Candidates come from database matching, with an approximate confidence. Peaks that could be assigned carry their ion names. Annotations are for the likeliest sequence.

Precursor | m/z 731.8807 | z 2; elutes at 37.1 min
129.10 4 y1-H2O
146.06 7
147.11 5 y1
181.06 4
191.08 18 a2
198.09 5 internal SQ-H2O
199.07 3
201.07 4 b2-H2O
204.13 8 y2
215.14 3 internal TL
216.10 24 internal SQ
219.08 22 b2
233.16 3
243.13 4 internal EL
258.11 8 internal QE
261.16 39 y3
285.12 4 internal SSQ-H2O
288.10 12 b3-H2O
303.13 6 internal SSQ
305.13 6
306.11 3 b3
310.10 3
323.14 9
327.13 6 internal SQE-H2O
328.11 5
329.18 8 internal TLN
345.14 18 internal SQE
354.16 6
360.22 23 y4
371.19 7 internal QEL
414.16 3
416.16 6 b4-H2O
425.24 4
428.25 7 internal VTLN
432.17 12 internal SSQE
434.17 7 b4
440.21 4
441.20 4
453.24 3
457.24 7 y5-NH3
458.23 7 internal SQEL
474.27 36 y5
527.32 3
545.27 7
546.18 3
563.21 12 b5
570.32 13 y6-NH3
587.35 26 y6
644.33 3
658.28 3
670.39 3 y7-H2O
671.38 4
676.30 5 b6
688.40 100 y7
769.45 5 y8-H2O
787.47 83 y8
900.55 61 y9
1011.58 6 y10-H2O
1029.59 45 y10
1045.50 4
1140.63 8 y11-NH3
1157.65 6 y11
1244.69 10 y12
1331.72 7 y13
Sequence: MSSQELVTLNVGGK (high, 99%)
Molecular formula: C61H107N17O22S | Calculated monoisotopic mass: 1461.7497 Da | Precursor mass error: -2.0 ppm

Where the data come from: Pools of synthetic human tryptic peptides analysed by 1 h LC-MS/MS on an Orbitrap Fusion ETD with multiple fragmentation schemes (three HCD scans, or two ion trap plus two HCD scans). Sample details: run type: standard. Fragmentation used: HCD. The sample consists of synthetic peptides.